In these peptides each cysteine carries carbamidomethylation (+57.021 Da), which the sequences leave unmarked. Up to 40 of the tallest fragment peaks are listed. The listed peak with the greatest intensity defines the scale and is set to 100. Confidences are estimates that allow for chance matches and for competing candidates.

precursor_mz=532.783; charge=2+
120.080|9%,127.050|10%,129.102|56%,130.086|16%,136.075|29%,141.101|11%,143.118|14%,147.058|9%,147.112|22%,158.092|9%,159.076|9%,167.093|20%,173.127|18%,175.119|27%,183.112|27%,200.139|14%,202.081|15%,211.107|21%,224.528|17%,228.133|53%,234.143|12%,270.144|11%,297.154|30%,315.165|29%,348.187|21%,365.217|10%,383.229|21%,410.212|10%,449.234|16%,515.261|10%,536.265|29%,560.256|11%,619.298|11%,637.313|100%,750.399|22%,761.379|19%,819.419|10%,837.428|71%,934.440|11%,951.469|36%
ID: INSITSTNSK 99%
Modifications: none; Theoretical neutral mass: 1063.5510 Da; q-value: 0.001; Observed mass: 1063.551 Da; Order taken from the database: none
Ions assigned:
* 129.10 = y1-H2O
* 130.09 = y1-NH3
* 147.11 = y1
* 200.14 = a2
* 202.08 = internal-NS
* 211.11 = b2-NH3
* 228.13 = b2
* 234.14 = y2
* 297.15 = b3-H2O
* 315.17 = b3
* 348.19 = y3
* 410.21 = y8-H2O^2
* 449.23 = y4
* 536.27 = y5
* 619.30 = y6-H2O
* 637.31 = y6
* 750.40 = y7
* 819.42 = y8-H2O
* 837.43 = y8
* 934.44 = y9-NH3
* 951.47 = y9

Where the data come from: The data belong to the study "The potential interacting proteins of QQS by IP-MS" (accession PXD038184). The sample was sourced from Arabidopsis thaliana. Conditions of this sample: material: anthers; time: flower stage 12-15; extract: immunoprecipitate. The peptides result from digestion with trypsin. Precursors were fragmented using HCD; instrument: LTQ.